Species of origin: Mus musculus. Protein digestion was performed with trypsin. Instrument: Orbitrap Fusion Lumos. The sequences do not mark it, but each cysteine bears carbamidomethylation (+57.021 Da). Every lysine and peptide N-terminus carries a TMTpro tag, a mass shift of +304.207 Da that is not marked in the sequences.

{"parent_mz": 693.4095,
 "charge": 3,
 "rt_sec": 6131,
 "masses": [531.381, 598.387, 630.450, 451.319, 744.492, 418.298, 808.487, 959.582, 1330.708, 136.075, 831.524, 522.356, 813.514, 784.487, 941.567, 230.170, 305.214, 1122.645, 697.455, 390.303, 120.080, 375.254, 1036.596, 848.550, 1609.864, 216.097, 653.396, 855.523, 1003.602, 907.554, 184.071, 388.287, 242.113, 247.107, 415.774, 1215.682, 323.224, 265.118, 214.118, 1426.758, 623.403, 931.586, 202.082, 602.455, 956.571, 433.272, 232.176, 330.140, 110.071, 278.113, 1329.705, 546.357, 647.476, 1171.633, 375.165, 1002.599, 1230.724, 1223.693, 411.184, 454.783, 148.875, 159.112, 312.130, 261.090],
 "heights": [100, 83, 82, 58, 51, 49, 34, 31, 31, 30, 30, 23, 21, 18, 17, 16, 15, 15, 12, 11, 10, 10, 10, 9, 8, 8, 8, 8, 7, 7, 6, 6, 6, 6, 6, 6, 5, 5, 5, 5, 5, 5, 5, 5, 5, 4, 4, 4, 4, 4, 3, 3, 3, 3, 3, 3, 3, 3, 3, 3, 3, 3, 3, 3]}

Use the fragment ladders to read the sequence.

Given a precursor m/z of 693.4095 and a charge of 3+, the neutral mass equals 2077.207 Da.

y series read C-terminus first; origin at water plus a proton (19.018):
y1 451.319: +432.301 = K(+304.21)
y2 598.387: +147.068 = F
y3 697.455: +99.068 = V
y4 784.487: +87.032 = S
y5 855.523: +71.036 = A
y6 956.571: +101.048 = T
Last y ion to MH+: 1121.64 = a gap, not read here

b fragments, read from the N-terminus, starting with one proton (1.007):
b1 418.298: +417.291 = L/I with the terminal +304.21
b2 531.381: +113.083 = L/I
b3 630.450: +99.069 = V
b4 744.492: +114.042 = N
b5 831.524: +87.032 = S
b6 959.582: +128.058 = Q
b7 1122.645: +163.063 = Y
b8 1223.693: +101.048 = T

Spectrum assigned to ILVNSQYTASVFK (calc. 2077.207 Da). Caveat: nothing in these steps tells L from I.

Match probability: 99%
Assignments: 120.080 (immonium F), 136.075 (immonium Y), 184.071 (NS-18 internal), 202.082 (NS internal), 214.118 (VN internal), 216.097 (SQ internal), 247.107 (YT-18 internal), 265.118 (YT internal), 305.214 (cleaved tag), 312.130 (NSQ-18 internal), 330.140 (NSQ internal), 390.303 (a1), 418.298 (b1), 451.319 (y1), 531.381 (b2), 598.387 (y2), 602.455 (a3), 630.450 (b3), 697.455 (y3), 744.492 (b4), 784.487 (y4), 813.514 (b5-18), 831.524 (b5), 855.523 (y5), 931.586 (a6), 941.567 (b6-18), 956.571 (y6), 959.582 (b6), 1122.645 (b7), 1223.693 (b8)
Likely co-fragmented peptide: LLYNVEMEQMAK, charge 3, m/z 693.05; its peaks: 522.356 (y2), 653.396 (y3), 808.487 (b4), 907.554 (b5), 1036.596 (b6)